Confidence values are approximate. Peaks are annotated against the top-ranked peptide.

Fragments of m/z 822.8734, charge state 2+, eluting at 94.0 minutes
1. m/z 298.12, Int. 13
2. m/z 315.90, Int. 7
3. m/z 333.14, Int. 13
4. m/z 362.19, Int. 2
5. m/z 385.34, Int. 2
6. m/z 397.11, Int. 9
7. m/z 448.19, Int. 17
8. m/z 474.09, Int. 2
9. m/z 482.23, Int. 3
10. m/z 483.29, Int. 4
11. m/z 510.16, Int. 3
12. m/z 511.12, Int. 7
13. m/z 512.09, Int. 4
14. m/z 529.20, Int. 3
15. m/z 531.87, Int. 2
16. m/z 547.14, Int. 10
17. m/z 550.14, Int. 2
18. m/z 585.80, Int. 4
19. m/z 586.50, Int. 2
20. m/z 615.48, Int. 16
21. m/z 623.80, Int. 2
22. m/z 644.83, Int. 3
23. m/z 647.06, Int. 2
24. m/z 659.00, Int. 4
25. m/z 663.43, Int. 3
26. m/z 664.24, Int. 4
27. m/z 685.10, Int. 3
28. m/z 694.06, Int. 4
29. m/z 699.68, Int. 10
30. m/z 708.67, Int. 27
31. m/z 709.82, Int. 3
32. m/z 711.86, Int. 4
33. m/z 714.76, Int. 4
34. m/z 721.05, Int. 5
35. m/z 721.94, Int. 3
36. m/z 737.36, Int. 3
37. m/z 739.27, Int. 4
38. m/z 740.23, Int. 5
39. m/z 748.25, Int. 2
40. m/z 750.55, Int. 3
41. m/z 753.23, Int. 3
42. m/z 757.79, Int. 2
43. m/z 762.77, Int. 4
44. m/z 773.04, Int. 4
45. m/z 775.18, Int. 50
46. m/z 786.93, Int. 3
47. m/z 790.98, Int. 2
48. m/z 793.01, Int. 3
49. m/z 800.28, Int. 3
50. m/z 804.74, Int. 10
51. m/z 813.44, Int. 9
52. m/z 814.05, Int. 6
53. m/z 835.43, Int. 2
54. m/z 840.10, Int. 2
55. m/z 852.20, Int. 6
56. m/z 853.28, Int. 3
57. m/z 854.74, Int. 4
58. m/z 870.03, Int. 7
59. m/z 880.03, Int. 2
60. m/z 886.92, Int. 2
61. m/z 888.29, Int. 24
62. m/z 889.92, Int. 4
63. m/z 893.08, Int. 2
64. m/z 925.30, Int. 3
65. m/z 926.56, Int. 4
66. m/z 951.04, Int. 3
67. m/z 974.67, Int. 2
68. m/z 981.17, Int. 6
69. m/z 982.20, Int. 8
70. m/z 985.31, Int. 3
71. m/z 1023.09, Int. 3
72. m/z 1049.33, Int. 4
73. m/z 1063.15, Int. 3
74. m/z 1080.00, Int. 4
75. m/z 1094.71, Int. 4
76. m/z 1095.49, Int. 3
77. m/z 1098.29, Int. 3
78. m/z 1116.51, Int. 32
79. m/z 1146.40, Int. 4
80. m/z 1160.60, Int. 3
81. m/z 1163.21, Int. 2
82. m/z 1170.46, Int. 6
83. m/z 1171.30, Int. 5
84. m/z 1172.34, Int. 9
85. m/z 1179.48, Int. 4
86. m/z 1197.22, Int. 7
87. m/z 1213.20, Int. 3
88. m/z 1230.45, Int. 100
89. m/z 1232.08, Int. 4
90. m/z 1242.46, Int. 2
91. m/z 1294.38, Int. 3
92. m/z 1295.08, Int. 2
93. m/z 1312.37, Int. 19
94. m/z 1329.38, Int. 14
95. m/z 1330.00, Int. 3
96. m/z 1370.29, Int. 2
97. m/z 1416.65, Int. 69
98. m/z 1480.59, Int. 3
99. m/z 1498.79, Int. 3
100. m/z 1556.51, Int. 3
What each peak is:
mz,ion
333.14,y2+ +WK
448.19,y3+ +D
547.14,y4+ +V
775.18,y5+ +C[Nethylmaleimide]
888.29,y6+ +I
1116.51,y7+ +C[Nethylmaleimide]
1230.45,y8+ +N
615.48,y8++
1329.38,y9+ +V
1416.65,y10+ +S
708.67,y10++
1312.37,b10+
699.68,y10-H2O++
298.12,b3-H2O+
397.11,b4-H2O+
511.12,b5-H2O+
739.27,b6-H2O+
740.23,b6-NH3+
852.20,b7-H2O+
1179.48,b9-H2O+
1294.38,b10-H2O+
1480.59,b11-H2O+
813.44,p-H2O++
Peptide call: VESVNC[Nethylmaleimide]IC[Nethylmaleimide]VDWK, probability 99%
Mods: N-ethylmaleimide on C6 and N-ethylmaleimide on C8; Explained intensity: 63%

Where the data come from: The digestion used trypsin. Run on Orbitrap Fusion Lumos, fragmented with CID. Low-resolution MS/MS; allow 0.5 m/z on fragment masses.